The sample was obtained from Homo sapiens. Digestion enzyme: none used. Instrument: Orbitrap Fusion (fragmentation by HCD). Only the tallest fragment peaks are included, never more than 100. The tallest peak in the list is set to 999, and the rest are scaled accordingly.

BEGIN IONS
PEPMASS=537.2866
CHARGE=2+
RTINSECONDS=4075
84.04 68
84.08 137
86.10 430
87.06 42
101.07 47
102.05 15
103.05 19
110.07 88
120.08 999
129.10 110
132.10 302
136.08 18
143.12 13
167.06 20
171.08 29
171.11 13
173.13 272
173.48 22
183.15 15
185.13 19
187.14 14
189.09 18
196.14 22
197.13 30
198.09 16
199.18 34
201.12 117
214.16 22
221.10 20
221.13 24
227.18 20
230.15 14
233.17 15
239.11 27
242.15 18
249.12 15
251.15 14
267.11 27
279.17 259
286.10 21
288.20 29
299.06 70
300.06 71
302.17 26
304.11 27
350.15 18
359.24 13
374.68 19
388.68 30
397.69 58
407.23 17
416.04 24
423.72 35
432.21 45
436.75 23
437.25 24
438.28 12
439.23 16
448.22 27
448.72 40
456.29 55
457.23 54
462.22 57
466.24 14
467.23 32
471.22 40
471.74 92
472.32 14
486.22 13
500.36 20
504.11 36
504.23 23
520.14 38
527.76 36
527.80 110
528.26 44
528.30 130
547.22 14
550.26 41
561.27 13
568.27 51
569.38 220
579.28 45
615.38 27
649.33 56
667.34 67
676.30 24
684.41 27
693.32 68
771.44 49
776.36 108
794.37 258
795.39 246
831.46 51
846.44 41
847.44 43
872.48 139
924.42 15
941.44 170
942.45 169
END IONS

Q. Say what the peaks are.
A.
- 132.10: y1
- 279.17: y2
- 407.23: y3
- 201.12: b2
- 467.23: b4
- 568.27: b5
- 667.34: b6
- 471.74: b8(2+)
- 550.26: b5-18
- 649.33: b6-18
- 173.13: a2
- 302.17: a3
- 439.23: a4
- 221.10: internal HT-18
- 239.11: internal HT
- 267.11: internal EH
- 466.24: internal HTVQ
- 84.04: imm. E-18
- 86.10: imm. L/I
- 101.07: imm. Q
- 102.05: imm. E
- 110.07: imm. H
- 120.08: imm. F

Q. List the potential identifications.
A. SLEHTVQFL
Probability correct: 0.99
Close rivals: none found
Looks chimeric with: KTSDFNTFL, charge 2, m/z 536.77; its peaks: b2 230.15, b4 432.21, b5 579.28, b6 693.32, b7 794.37, b8 941.44